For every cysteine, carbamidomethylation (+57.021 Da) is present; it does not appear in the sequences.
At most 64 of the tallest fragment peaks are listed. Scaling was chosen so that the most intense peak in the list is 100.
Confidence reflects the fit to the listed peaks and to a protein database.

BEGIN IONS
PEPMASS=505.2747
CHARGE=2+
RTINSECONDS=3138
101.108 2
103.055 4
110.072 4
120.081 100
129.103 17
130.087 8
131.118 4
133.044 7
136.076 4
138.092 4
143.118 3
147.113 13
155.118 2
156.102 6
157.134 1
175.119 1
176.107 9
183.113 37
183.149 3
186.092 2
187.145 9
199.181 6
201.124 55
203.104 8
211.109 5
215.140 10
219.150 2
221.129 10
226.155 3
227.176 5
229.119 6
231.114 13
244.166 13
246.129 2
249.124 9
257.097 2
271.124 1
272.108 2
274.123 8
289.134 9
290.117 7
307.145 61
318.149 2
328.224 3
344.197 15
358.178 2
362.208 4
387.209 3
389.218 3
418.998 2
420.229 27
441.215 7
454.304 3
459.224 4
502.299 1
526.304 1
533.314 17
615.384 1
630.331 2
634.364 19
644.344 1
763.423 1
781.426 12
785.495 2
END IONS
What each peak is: 147.113 y1+ | 307.145 y2+ | 420.229 y3+ | 533.314 y4+ | 634.364 y5+ | 781.426 y6+ | 229.119 b2+ | 129.103 y1-H2O+ | 130.087 y1-NH3+ | 289.134 y2-H2O+ | 290.117 y2-NH3+ | 763.423 y6-H2O+ | 211.109 b2-H2O+ | 358.178 b3-H2O+ | 459.224 b4-H2O+ | 201.124 a2+ | 187.145 int(TL-CO) | 199.181 int(LL-CO) | 215.140 int(TL) | 221.129 int(FT-CO) | 227.176 int(LL) | 231.114 int(FT-H2O) | 246.129 int(LC-CO) | 249.124 int(FT) | 274.123 int(LC) | 328.224 int(TLL) | 344.197 int(FTL-H2O) | 362.208 int(FTL) | 387.209 int(LLC) | 101.108 immonium K | 120.081 immonium F | 133.044 immonium C(cam)
Possible sequences:
* EVFTLLCK (almost certain, 99%)
Molecular formula: C46H76N10O13S
Theoretical neutral mass: 1008.5314 Da
Backbone bonds with an ion: 6 of 7
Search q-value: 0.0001
Protein: Nuclease SbcCD subunit D (sbcD, A0AAE6M5Y0)
Residues: 378-385
Measured neutral mass: 1008.535 Da
Order not fixed by the main ion series: E1-V2

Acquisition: The sample: material: cell pellet. Cleaved with trypsin. Note that the instrument was Q Exactive.